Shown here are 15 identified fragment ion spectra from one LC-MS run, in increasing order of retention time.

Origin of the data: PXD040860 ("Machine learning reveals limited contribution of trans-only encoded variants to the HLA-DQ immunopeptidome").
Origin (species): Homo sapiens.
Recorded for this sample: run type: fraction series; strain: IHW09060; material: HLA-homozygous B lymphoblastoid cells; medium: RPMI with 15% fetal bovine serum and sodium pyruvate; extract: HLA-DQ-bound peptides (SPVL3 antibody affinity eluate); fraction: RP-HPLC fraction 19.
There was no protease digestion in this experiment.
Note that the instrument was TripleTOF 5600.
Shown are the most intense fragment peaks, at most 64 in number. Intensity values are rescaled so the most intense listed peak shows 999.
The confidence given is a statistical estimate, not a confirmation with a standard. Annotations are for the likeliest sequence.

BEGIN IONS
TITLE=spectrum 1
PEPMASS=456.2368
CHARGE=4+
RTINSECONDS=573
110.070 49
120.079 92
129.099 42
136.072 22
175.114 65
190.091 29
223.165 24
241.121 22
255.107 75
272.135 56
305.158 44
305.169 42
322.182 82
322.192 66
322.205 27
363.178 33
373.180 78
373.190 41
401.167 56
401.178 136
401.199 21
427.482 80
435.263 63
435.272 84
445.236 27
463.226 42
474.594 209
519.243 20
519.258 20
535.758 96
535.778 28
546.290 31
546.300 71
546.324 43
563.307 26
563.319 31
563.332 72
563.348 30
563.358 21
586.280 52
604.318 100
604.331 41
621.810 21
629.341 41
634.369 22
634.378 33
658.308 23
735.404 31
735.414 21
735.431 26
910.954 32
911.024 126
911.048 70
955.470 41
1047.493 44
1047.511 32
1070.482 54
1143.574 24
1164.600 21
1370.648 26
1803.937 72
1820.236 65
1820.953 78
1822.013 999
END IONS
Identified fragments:
y1	175.114
y2	322.192
y3	435.272
y4	563.332
y5	634.369
y6	735.414
y10	1164.600
y12 3+	474.594
y14 4+	427.482
b2	272.135
b3	401.178
b5	658.308
b6 2+	373.180
b9 3+	363.178
b12 3+	463.226
y2-NH3	305.158
y4-NH3	546.300
b2-NH3	255.107
b8-NH3	955.470
b9-NH3	1070.482
b9-NH3 2+	535.758
b10-NH3 2+	586.280
b11-NH3 2+	621.810
b12-NH3	1370.648
Imm-F	120.079
First choice: DRETRSARDTAQIFR - high, 99%
Calculated mass: 1820.9242 Da
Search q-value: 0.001
Protein: HLA class I histocompatibility antigen, alpha chain E (HLA-E, P13747)
Location: 82-96

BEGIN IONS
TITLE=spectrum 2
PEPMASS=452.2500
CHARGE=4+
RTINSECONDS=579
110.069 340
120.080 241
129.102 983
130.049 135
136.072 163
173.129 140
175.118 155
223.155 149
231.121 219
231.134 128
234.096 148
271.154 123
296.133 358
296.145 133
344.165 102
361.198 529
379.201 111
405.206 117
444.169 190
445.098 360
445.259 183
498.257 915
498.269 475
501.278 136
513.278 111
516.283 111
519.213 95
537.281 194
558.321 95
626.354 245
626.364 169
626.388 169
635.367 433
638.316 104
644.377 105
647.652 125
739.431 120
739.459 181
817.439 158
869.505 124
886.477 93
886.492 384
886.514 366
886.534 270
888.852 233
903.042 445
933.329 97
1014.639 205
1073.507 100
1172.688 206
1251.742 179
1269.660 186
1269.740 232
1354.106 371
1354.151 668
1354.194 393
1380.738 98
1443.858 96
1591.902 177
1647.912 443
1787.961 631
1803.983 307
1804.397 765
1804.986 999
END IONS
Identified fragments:
y1	175.118
y2	361.198
y3	498.257
y4	626.354
y5	739.431
y6	886.514
y7	1014.639
y8 2+	558.321
y9	1172.688
y10	1269.740
y10 2+	635.367
y13	1647.912
b3	296.133
b5	537.281
y2-NH3	344.165
y6-NH3	869.505
y10-H2O	1251.742
y10-H2O 2+	626.364
y11-NH3	1380.738
PGTKFI internal	644.377
Imm-H	110.069
Imm-F	120.080
First choice: GTHLQPGTKFIKHWR - high, 99%
Calculated mass: 1804.9849 Da
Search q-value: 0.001
Protein: Next to BRCA1 gene 1 protein (NBR1, Q14596)
Location: 383-397

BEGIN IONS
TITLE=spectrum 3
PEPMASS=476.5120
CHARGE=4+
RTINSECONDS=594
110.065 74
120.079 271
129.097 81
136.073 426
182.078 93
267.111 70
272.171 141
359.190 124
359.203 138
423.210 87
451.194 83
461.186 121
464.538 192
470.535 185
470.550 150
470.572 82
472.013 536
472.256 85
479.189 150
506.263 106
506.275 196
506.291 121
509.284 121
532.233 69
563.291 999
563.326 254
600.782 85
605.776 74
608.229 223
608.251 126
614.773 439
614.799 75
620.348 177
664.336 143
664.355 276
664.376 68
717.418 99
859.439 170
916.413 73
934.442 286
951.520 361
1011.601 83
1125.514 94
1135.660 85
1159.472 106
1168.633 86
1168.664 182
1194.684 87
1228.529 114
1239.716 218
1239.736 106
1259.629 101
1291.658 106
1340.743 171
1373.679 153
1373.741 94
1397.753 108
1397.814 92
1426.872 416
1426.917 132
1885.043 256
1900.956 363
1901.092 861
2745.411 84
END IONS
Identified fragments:
y2	272.171
y3	359.203
y4	506.275
y5	563.291
y6	664.336
b10	1168.664
b11	1239.716
b11 2+	620.348
b12	1340.743
b13	1397.753
y7-H2O 2+	359.190
y8-H2O 2+	423.210
precursor-H2O 4+	472.013
precursor-NH3 4+	472.256
Imm-F	120.079
First choice: NPRKSKLICQATGFSPR - fairly high, 90%
Calculated mass: 1902.0258 Da
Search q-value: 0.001

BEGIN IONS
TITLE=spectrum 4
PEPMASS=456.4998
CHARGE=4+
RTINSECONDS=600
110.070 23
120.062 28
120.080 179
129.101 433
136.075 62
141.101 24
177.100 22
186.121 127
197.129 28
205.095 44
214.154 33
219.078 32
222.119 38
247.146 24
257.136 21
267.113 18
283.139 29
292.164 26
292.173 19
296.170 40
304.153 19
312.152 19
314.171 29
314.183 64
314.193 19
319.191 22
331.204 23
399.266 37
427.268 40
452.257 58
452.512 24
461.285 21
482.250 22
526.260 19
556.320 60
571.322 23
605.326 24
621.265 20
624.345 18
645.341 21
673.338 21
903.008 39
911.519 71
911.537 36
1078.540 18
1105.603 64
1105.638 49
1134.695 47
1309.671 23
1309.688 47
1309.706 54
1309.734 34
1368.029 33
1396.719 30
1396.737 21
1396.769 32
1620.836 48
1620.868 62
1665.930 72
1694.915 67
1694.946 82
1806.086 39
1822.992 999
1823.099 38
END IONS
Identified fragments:
y1	120.062
y3	319.191
y4	482.250
y5	645.341
y9	1105.603
y11	1309.688
y12	1396.719
b2	186.121
b3	314.183
b4	427.268
b6	571.322
b9 2+	452.257
y5-H2O 2+	314.171
y14-NH3	1620.836
b3-H2O	296.170
a4	399.266
precursor	1822.992
FGKK internal	461.285
YYKA internal	526.260
Imm-F	120.080
Imm-Y	136.075
First choice: GKQISGFGKKFYYKAT - high, 99%
Calculated mass: 1821.9778 Da
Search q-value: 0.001
Protein: Membrane cofactor protein (CD46, P15529)
Location: 236-251

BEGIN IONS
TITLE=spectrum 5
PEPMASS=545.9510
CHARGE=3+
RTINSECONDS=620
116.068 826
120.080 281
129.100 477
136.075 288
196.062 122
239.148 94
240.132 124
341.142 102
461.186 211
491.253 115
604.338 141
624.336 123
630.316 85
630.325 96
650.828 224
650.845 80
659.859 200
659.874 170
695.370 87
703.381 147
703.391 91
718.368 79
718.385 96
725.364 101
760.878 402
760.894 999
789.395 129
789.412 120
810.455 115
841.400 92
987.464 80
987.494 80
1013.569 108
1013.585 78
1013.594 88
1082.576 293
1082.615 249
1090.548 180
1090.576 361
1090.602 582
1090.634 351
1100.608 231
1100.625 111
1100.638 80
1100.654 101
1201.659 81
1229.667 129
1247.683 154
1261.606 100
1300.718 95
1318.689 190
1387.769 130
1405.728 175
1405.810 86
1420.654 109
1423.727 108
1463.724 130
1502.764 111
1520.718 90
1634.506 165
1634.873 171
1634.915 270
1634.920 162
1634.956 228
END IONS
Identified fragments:
y1	116.068
b9	1013.569
b10	1100.608
b11	1247.683
b11 2+	624.336
b12	1318.689
b12 2+	659.859
b13	1405.728
b13 2+	703.381
b14	1520.718
b14 2+	760.894
b10-H2O	1082.576
b11-H2O	1229.667
b12-H2O	1300.718
b12-H2O 2+	650.845
b13-H2O	1387.769
b14-H2O	1502.764
Imm-F	120.080
First choice: IKNVRTATESFASDP - fairly high, 90%
Calculated mass: 1634.8264 Da
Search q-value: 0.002
Protein: Pyruvate kinase PKM (PKM, P14618)
Location: 88-102

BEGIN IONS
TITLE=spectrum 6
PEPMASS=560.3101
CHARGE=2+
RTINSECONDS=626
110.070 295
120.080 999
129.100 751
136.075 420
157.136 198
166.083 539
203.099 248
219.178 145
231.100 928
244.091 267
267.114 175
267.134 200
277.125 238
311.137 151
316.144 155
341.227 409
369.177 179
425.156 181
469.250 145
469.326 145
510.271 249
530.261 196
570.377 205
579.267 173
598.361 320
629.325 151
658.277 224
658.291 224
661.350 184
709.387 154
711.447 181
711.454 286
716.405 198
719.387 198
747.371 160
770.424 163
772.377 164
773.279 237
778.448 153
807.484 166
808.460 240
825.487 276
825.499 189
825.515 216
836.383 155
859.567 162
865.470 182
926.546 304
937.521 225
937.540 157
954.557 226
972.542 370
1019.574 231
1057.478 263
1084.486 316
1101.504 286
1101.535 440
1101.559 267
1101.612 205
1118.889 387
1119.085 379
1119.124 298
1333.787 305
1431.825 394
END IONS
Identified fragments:
y1	166.083
b3	341.227
b4	469.326
b5	598.361
b6	711.454
b7	825.499
b8	954.557
y2-H2O	277.125
b7-H2O	807.484
b7-NH3	808.460
b8-NH3	937.521
b8-NH3 2+	469.250
a2	157.136
a5	570.377
a8	926.546
Imm-F	120.080
First choice: AIRKELNEF - fairly high, 85%; alternatively KEVLQLNEF - very low, 15%
Calculated mass: 1118.6084 Da
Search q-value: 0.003

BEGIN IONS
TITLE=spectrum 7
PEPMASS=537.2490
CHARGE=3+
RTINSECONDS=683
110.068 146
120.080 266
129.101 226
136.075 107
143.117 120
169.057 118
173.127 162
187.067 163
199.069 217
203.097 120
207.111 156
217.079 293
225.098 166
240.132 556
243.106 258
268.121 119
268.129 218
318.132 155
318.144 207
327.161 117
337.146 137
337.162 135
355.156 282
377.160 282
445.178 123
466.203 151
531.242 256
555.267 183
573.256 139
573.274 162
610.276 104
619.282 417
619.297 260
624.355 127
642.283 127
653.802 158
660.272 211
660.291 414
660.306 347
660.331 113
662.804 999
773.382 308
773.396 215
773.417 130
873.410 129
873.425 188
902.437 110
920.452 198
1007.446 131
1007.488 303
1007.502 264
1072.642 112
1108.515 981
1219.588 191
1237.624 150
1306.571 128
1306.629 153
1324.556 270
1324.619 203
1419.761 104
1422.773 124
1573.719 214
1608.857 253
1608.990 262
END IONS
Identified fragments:
y2	243.106
y4	445.178
y5	573.256
y6	660.291
y7	773.382
y8	920.452
y9	1007.488
y10	1108.515
y11 2+	619.282
y12	1324.619
y12 2+	662.804
b2	187.067
y2-H2O	225.098
y5-H2O	555.267
y6-H2O	642.283
y8-H2O	902.437
y11-H2O	1219.588
y11-H2O 2+	610.276
y12-H2O	1306.571
y12-H2O 2+	653.802
b2-H2O	169.057
b3-H2O	268.129
b4-H2O	355.156
precursor-H2O 3+	531.242
SE-H2O internal	199.069
SE internal	217.079
SET internal	318.132
Imm-F	120.080
First choice: EGVSETSFLSKSDHS - high, 99%
Calculated mass: 1608.7267 Da
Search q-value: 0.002

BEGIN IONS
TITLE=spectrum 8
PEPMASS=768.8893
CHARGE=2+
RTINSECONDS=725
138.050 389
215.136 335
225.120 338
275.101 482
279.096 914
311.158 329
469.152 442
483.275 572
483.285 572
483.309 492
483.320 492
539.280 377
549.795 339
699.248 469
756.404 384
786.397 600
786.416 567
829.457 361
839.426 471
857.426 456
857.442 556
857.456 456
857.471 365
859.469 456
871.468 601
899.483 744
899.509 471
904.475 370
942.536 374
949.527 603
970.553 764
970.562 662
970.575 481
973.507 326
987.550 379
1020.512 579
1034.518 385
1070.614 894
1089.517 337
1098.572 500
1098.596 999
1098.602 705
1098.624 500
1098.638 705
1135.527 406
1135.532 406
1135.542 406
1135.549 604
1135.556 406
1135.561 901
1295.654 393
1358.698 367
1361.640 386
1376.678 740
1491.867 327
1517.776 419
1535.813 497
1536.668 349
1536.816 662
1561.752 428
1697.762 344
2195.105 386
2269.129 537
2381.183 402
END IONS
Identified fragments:
y12	1295.654
b7	786.416
b8	899.483
b9	970.553
b10	1098.596
b10 2+	549.795
b12	1376.678
b2-NH3	225.120
b12-H2O	1358.698
a9	942.536
a10	1070.614
First choice: IQTATRDLAQYDAA - fairly high, 90%
Calculated mass: 1535.7580 Da
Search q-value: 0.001
Protein: Nucleobindin-1 (NUCB1, Q02818)
Location: 158-171

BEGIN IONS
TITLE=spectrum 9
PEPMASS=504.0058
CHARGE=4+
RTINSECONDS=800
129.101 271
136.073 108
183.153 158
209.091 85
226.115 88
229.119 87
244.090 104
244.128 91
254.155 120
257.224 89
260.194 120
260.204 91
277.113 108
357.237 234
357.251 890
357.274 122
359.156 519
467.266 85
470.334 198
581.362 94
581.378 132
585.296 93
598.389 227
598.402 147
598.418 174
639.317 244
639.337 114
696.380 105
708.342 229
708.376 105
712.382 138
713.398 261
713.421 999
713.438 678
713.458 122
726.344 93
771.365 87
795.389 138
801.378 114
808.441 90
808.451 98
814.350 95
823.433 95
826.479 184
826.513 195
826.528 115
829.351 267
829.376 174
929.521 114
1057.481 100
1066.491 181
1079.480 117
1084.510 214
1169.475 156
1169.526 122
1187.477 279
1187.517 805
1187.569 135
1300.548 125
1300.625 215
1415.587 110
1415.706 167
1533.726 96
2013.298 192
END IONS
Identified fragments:
y2	260.194
y3	357.251
y4	470.334
y5	598.389
y6	713.421
y7	826.513
y8	929.521
b2	244.128
b3	359.156
b11	1084.510
b12	1187.517
b13	1300.625
b14	1415.587
b14 2+	708.342
b17 3+	585.296
y1-H2O	129.101
y5-NH3	581.362
y6-NH3	696.380
b2-H2O	226.115
b11-H2O	1066.491
b12-H2O	1169.475
ID internal	229.119
DQ internal	244.090
First choice: DKDPRGPSSGSCIDQLPIK - high, 99%
Calculated mass: 2011.9997 Da
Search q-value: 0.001
Protein: Synaptotagmin-11 (SYT11, Q9BT88)
Location: 107-125

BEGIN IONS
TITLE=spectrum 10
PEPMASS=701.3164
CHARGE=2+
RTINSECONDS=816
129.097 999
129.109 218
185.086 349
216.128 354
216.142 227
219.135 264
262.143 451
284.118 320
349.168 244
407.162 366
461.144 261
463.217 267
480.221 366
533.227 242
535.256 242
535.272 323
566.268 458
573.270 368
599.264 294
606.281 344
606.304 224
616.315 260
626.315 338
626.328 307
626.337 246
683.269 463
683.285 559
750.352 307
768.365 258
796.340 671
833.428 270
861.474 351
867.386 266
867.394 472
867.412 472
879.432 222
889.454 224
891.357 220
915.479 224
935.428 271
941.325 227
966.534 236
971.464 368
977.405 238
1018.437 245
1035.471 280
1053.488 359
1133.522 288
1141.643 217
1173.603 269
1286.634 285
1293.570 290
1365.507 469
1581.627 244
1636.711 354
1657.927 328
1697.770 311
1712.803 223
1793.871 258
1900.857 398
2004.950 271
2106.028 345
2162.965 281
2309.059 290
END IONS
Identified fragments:
y2	262.143
y3	349.168
y4	535.256
y5	606.281
y8	971.464
y11	1286.634
b6	683.269
b7	796.340
b8	867.386
b9	1053.488
b3-H2O	284.118
b9-H2O	1035.471
b11-NH3 2+	626.315
a7	768.365
First choice: DSVEDHLAWSKD - high, 99%
Calculated mass: 1400.6208 Da
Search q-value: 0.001
Protein: Peroxiredoxin-6 (PRDX6, P30041)
Location: 74-85

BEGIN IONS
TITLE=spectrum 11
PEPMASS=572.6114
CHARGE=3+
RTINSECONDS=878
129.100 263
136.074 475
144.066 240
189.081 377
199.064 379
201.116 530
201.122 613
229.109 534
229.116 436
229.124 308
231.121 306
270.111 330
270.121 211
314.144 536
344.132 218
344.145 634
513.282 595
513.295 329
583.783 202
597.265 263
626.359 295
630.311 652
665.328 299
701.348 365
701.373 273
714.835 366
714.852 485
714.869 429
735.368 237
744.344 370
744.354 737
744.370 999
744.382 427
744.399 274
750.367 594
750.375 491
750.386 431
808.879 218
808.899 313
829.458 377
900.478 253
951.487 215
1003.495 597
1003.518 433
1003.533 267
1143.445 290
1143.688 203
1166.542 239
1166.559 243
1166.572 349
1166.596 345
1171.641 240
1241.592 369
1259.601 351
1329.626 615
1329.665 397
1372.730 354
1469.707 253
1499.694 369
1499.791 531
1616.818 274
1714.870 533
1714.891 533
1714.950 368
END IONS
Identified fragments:
y3	314.144
y5	513.282
y6	626.359
y12	1259.601
y12 2+	630.311
y13	1372.730
y14 2+	744.354
y15	1616.818
y15 2+	808.879
b2	229.116
b3	344.145
y9-NH3	951.487
y12-H2O	1241.592
y14-H2O	1469.707
y14-H2O 2+	735.368
a2	201.122
First choice: VEDLSTCNDLIAKHGT - fairly high, 90%
Calculated mass: 1714.8196 Da
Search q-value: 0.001
Protein: Oxysterol-binding protein 1 (OSBP, P22059)
Location: 218-233

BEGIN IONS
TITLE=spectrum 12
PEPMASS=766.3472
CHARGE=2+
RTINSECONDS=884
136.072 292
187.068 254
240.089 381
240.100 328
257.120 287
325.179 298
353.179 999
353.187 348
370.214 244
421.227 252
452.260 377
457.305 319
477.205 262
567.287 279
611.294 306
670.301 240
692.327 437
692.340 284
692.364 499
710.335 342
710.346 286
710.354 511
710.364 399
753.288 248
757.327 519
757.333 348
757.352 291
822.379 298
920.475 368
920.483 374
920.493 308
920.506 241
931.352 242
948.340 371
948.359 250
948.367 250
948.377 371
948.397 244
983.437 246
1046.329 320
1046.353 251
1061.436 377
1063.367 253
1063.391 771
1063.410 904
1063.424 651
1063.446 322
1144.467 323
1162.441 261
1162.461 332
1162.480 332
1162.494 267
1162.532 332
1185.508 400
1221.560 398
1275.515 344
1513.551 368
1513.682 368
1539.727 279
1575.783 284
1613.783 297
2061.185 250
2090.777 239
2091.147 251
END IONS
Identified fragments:
y8	948.359
y9	1063.391
y10	1162.461
y11	1275.515
b2	257.120
b3	370.214
y8-NH3	931.352
y9-NH3	1046.353
y10-H2O	1144.467
b2-NH3	240.100
b3-NH3	353.179
b4-NH3	452.260
b5-NH3	567.287
b6-NH3	670.301
b9-H2O	983.437
precursor-H2O 2+	757.327
First choice: QQLVDCAQDFNNH - fairly high, 90%
Calculated mass: 1530.6521 Da
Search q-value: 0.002
Protein: Pro-cathepsin H (CTSH, P09668)
Location: 167-179

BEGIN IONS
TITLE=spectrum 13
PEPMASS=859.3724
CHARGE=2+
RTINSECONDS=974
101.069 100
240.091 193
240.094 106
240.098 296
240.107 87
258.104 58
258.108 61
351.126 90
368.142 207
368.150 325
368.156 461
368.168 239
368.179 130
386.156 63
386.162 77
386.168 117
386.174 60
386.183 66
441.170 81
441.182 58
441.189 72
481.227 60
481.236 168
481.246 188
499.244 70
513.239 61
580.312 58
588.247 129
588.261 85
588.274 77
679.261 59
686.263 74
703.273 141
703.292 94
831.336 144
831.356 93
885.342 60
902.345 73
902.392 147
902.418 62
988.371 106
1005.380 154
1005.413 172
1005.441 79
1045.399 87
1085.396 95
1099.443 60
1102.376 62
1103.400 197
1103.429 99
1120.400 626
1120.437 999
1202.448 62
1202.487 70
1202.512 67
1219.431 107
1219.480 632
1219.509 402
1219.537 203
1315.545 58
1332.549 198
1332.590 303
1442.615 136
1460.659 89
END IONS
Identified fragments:
y4	441.182
y5	588.247
y6	703.273
y7	831.336
y8	902.392
y9	1005.380
y10	1120.400
y11	1219.480
y12	1332.549
y13	1460.659
b2	258.108
b3	386.168
b4	499.244
y6-NH3	686.263
y8-NH3	885.342
y9-NH3	988.371
y10-H2O	1102.376
y10-NH3	1103.400
y11-NH3	1202.448
y12-NH3	1315.545
y13-H2O	1442.615
b2-H2O	240.098
b3-H2O	368.156
b4-H2O	481.236
b5-H2O	580.312
Imm-Q	101.069
First choice: EQQLVDCAQDFNNHG - high, 99%
Calculated mass: 1716.7162 Da
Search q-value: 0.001
Protein: Pro-cathepsin H (CTSH, P09668)
Location: 166-180

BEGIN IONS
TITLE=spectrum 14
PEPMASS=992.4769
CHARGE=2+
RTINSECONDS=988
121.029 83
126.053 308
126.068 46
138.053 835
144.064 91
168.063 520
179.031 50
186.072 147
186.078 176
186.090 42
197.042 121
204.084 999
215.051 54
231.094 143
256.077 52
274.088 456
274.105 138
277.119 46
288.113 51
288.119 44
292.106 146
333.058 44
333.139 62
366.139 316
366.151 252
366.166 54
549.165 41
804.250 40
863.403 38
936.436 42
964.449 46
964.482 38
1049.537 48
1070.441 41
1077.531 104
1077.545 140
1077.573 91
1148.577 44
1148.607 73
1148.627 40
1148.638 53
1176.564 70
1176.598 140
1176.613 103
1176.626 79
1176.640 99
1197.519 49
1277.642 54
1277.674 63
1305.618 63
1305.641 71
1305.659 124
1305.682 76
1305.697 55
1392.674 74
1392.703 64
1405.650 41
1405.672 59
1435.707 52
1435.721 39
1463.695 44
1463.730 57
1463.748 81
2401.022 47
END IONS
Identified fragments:
y3	333.139
b7	863.403
b8	964.449
b9	1077.531
b10	1176.598
b11	1305.641
b12	1392.674
a9	1049.537
a10	1148.607
a11	1277.642
First choice: DLSRYNNTLVESASTQDA - fairly high, 90%
Calculated mass: 1982.9181 Da
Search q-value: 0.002
Protein: Tumor necrosis factor receptor superfamily member 19 (TNFRSF19, Q9NS68)
Location: 374-391

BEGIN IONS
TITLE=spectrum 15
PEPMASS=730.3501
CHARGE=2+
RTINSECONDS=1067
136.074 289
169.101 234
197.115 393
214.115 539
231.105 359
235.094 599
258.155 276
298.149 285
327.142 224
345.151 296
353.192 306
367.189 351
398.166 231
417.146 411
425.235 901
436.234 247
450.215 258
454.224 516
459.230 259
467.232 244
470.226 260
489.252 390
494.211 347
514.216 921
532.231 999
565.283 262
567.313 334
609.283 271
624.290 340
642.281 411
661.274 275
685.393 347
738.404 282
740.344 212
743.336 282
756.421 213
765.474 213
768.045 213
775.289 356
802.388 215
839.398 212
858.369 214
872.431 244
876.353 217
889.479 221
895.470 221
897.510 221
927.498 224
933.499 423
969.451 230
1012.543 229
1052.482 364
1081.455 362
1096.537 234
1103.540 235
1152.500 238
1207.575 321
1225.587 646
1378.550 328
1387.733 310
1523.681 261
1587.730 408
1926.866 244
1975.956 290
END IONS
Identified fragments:
y2	235.094
y5	532.231
y8	775.289
y9	876.353
b3	258.155
b7	685.393
b8	756.421
b12	1096.537
b13	1225.587
y4-H2O	417.146
y5-H2O	514.216
y9-H2O	858.369
b5-NH3	454.224
b6-NH3	567.313
b8-H2O	738.404
b13-H2O	1207.575
First choice: ASVVNLTAGDPAETD - high, 99%
Calculated mass: 1458.6838 Da
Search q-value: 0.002
Protein: Talin-1 (TLN1, Q9Y490)
Location: 555-569